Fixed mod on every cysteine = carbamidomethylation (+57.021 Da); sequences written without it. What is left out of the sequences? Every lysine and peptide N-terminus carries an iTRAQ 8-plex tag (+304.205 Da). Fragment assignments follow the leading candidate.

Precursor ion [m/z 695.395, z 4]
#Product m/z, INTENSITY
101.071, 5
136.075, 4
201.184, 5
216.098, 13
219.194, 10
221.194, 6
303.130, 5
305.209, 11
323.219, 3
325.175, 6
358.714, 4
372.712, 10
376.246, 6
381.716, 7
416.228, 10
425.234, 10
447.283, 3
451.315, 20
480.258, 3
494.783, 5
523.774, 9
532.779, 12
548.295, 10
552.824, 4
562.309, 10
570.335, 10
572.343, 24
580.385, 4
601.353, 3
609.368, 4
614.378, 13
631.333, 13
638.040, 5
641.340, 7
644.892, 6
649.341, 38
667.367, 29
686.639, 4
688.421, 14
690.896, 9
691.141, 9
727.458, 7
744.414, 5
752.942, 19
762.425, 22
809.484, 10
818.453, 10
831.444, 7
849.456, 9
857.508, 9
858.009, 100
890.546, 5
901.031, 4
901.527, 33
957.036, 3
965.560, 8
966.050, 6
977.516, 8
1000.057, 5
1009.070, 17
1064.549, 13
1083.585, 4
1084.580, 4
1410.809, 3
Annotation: y1 at 451.315; y2 at 614.378; y3 at 727.458; y4²⁺ at 580.385; y6²⁺ at 688.421; y7²⁺ at 752.942; y8²⁺ at 809.484; y9²⁺ at 858.009; y9³⁺ at 572.343; y10²⁺ at 901.527; y10³⁺ at 601.353; y11²⁺ at 965.560; y12²⁺ at 1009.070; b1 at 376.246; b2 at 447.283; b3 at 562.309; b4 at 649.341; b5 at 762.425; b6 at 849.456; b7 at 977.516; b8 at 1064.549; y11-NH3²⁺ at 957.036; y12-H2O²⁺ at 1000.057; b4-H2O at 631.333; b5-H2O at 744.414; b6-H2O at 831.444; precursor-H2O⁴⁺ at 690.896; precursor-NH3⁴⁺ at 691.141; int. SQ at 216.098; int. SQS at 303.130; Q immonium at 101.071; Y immonium at 136.075; whole tag at 305.209
Peptide: AADSISQSPIESEKLYK - 99%
PTMs: only the fixed ones
Elemental formula: C102[13C]21H204N29[15N]3O39
Monoisotopic mass: 2777.5579 Da
Intensity explained: 68%
Bonds covered: 15 of 16
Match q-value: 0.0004
Protein's organism: Phaeodactylum tricornutum
Neutral mass: 2777.551 Da

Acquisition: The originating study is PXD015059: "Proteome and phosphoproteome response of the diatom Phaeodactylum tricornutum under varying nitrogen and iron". Sampled organism(s): Phaeodactylum tricornutum. Experimental condition: material: cells. Protein digestion was performed with trypsin. Note that the instrument was LTQ Orbitrap Velos.